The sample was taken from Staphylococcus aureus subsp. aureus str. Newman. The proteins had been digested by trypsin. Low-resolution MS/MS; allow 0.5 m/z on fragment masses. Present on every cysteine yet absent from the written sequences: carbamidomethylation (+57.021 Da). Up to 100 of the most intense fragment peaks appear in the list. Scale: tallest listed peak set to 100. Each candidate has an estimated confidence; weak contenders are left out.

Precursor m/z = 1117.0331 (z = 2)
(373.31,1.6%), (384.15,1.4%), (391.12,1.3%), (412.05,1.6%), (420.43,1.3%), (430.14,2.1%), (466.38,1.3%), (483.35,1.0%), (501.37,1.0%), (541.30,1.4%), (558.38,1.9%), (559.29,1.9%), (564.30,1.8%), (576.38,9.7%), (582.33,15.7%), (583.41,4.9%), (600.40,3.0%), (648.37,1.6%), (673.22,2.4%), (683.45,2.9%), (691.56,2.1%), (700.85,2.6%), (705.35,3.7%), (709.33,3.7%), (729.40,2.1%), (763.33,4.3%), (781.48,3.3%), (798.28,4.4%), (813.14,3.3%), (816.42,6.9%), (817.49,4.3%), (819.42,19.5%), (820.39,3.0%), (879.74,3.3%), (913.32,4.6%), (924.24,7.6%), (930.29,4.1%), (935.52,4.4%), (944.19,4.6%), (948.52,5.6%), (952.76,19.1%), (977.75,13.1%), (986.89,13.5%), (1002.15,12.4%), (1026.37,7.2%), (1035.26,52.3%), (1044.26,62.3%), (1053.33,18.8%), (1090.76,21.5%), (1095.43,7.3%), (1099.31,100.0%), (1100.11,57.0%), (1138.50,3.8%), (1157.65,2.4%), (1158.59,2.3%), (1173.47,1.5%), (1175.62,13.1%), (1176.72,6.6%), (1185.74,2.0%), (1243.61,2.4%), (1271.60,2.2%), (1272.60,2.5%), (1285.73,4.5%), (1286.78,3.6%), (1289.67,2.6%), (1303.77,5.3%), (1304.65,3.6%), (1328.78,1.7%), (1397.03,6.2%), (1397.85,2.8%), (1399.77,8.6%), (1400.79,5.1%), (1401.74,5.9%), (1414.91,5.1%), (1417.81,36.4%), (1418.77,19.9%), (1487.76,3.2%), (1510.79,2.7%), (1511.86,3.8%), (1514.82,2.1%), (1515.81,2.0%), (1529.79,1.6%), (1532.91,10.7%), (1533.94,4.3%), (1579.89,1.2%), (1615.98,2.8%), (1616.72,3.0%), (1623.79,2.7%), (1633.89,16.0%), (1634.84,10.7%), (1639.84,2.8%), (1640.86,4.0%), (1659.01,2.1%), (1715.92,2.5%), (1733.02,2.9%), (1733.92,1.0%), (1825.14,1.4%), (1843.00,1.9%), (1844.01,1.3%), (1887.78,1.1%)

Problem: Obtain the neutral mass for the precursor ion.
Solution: (m/z − 1.00728) × 2 = 2232.052 Da.

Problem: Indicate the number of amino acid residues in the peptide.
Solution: 20 residues.

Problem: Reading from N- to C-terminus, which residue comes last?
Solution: K, that is, lysine.

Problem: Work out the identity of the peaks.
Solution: 576.38 y5, 705.35 y6 +E, 819.42 y7 +N, 948.52 y8 +E, 1175.62 y10 +NL, 1303.77 y11 +K, 1417.81 y12 +N, 1532.91 y13 +D, 1633.89 y14 +T, 1733.02 y15 +V, 952.76 y17(2+) +GN, 1002.15 y18(2+) +V, 600.40 b6, 816.42 b8 +TD, 1843.00 b17, 986.89 b18(2+) +E, 1044.26 b19(2+) +D, 1157.65 y10-H2O, 1399.77 y12-H2O, 1514.82 y13-H2O, 1616.72 y14-NH3, 1715.92 y15-NH3, 582.33 b6-H2O, 683.45 b7-H2O, 1510.79 b14-H2O, 1511.86 b14-NH3, 1639.84 b15-H2O, 1640.86 b15-NH3, 977.75 b18-H2O(2+), 1035.26 b19-H2O(2+), 820.39 y7 isotope, 1176.72 y10 isotope, 1304.65 y11 isotope, 1418.77 y12 isotope, 1533.94 y13 isotope, 1634.84 y14 isotope, 1733.92 y15 isotope, 1844.01 b17 isotope

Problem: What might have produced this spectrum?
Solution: {"ETVGNVTDNKNLENEGKEDK": 0.99}